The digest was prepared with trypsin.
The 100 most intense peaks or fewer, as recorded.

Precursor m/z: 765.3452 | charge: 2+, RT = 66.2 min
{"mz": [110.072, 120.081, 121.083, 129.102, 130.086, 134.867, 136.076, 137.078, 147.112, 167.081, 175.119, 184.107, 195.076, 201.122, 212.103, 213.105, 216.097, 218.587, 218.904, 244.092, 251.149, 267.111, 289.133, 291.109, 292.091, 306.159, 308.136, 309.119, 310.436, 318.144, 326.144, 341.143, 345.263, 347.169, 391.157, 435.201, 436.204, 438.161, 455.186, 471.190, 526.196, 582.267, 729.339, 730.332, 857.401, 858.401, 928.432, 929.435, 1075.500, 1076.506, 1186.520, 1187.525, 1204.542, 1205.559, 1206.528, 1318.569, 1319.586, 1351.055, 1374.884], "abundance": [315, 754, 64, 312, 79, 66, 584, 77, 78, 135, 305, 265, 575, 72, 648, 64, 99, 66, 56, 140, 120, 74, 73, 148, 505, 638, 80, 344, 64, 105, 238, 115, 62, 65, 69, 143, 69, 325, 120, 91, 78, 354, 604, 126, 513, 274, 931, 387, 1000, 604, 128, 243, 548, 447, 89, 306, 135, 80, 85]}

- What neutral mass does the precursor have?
  Mass (neutral) 1528.676 Da, computed as (m/z − 1.00728) × 2.

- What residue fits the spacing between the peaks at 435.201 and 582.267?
  Observed difference: 147.066. Matching residue: phenylalanine (F). Residue mass: 147.068.

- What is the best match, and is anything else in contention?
  NPNEFAQFFEMR
Estimated confidence: 0.99
Lower-ranked matches: none found

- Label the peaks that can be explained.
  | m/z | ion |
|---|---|
| 120.081 | immonium F |
| 121.083 | immonium F isotope |
| 175.119 | y1 |
| 184.107 | a2 |
| 195.076 | b2-NH3 |
| 212.103 | b2 |
| 213.105 | b2 isotope |
| 216.097 | internal-NE-CO |
| 244.092 | internal-NE |
| 289.133 | y2-NH3 |
| 306.159 | y2 |
| 308.136 | b3-H2O |
| 309.119 | b3-NH3 |
| 326.144 | b3 |
| 341.143 | internal-PNE |
| 347.169 | internal-FAQ |
| 391.157 | internal-NEF |
| 435.201 | y3 |
| 436.204 | y3 isotope |
| 438.161 | b4-NH3 |
| 455.186 | b4 |
| 582.267 | y4 |
| 729.339 | y5 |
| 857.401 | y6 |
| 858.401 | y6 isotope |
| 928.432 | y7 |
| 929.435 | y7 isotope |
| 1075.500 | y8 |
| 1076.506 | y8 isotope |
| 1186.520 | y9-H2O |
| 1187.525 | y9-NH3 |
| 1204.542 | y9 |
| 1206.528 | b10-H2O |
| 1318.569 | y10 |

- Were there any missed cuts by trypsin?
  It has none.

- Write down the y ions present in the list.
  y1, y2, y3, y4, y5, y6, y7, y8, y9 and y10.

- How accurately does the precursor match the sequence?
  From the calculated m/z, 765.3457, an error of -0.7 ppm follows.